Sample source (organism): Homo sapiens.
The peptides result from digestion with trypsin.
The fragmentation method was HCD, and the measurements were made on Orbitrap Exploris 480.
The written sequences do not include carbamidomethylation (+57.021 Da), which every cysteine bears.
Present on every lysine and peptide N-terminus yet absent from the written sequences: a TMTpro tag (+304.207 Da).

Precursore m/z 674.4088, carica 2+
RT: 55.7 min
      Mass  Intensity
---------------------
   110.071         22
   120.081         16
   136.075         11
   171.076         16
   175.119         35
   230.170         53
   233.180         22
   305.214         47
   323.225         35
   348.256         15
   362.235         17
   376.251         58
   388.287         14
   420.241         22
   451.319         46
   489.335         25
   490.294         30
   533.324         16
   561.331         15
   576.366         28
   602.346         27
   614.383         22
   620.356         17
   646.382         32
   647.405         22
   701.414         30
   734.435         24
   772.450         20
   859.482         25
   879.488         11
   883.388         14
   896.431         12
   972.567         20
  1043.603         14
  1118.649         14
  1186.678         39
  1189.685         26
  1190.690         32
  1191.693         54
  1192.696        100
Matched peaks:
* 376.251 = b1
* 305.214 = intact tag
* 451.319 = y1
* 701.414 = y3
* 576.366 = b3
* 489.335 = b2
* 859.482 = y5
* 734.435 = b5
* 647.405 = b4
* 614.383 = y2
* 772.450 = y4
* 972.567 = y6
* 348.256 = a1
* 879.488 = b6-H2O
* 136.075 = imm(Y)
Possible peptides:
  ALSASYK	secure, 99%
Mods: only the fixed ones; Calculated monoisotopic mass: 1346.8055 Da; Mass error: -1.8 ppm; Backbone bonds with an ion: 6 of 6; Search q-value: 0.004; Taxon: Homo sapiens; Neutral mass: 1346.803 Da; Termini: one end was not made by the enzyme